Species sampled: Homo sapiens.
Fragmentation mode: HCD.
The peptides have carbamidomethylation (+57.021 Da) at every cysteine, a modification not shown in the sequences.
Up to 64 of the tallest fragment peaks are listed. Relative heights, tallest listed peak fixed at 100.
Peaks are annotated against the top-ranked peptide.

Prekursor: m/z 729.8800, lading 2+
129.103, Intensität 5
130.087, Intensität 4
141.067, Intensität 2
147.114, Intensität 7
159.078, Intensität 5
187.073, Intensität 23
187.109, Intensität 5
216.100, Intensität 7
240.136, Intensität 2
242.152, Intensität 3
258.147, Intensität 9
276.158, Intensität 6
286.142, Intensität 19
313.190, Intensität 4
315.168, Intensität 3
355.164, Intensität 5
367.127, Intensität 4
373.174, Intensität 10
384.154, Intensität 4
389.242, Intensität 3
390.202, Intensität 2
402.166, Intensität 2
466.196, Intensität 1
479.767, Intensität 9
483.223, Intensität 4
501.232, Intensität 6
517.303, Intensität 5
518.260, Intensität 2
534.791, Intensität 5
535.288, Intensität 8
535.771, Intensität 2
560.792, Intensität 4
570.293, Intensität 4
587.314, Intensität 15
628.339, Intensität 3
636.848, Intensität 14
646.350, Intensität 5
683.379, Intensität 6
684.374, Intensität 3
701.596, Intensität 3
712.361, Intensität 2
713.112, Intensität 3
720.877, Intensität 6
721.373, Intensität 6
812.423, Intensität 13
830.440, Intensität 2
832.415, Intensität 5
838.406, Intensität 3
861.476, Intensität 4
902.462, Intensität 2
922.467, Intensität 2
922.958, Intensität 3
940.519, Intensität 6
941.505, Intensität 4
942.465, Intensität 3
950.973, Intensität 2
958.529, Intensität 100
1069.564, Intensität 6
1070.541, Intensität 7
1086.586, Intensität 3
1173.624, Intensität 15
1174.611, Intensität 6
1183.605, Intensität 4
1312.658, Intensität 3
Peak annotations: y8 at 958.529, b2 at 187.073, b3 at 286.142, y10 at 1173.624, y10²⁺ at 587.314, y11²⁺ at 636.848, b4 at 373.174, a3 at 258.147, y8²⁺ at 479.767, y9-NH3²⁺ at 535.288, y1 at 147.114, int(SQ) at 216.100, int(PSKEQL) at 683.379, y9-NH3 at 1069.564, b5 at 501.232, prec-NH3²⁺ at 721.373, y8-H2O at 940.519, prec-H2O²⁺ at 720.877, y2 at 276.158, y5 at 646.350, y1-H2O at 129.103, a2 at 159.078, int(VS) at 187.109, y9-H2O²⁺ at 534.791, b4-H2O at 355.164, y4 at 517.303, int(PSK) at 313.190, y1-NH3 at 130.087, b5-H2O at 483.223, int(PSKEQ) at 570.293, y8-NH3 at 941.505, b11 at 1183.605, y7 at 861.476, y5-H2O at 628.339, y3 at 389.242, b9 at 942.465, int(QL) at 242.152, y9 at 1086.586, b12 at 1312.658, int(VSQ) at 315.168
Best hit: GEVSQPSKEQLEK
Est. probability: 99%
Could also be: -
Calculated monoisotopic mass: 1457.7362 Da
Precursor error: +6.3 ppm
Share of listed intensity explained: 82%
Bonds covered: 10 of 12
Taxon: Homo sapiens